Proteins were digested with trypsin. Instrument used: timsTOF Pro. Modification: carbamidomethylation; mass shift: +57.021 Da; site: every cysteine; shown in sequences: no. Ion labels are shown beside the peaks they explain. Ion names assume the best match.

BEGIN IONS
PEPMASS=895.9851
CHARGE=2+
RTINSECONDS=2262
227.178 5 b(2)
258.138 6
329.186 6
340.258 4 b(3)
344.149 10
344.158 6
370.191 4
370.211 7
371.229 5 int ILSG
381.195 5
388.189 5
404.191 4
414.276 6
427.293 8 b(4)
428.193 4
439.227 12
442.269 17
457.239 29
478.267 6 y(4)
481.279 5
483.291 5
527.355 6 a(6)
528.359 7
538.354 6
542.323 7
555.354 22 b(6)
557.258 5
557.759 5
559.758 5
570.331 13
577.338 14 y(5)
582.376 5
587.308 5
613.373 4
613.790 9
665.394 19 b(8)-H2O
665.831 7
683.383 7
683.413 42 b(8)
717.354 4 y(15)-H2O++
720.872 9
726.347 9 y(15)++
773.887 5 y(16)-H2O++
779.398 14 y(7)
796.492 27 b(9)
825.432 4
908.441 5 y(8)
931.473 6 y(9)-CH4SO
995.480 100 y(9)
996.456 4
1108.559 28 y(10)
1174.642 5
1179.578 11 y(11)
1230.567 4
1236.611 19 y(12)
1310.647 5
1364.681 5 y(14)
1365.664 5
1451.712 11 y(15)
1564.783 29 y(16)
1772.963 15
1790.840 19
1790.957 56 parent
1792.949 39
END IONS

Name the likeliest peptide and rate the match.
IILSGAGAISESDVM(ox)LAK
Est. probability: 99%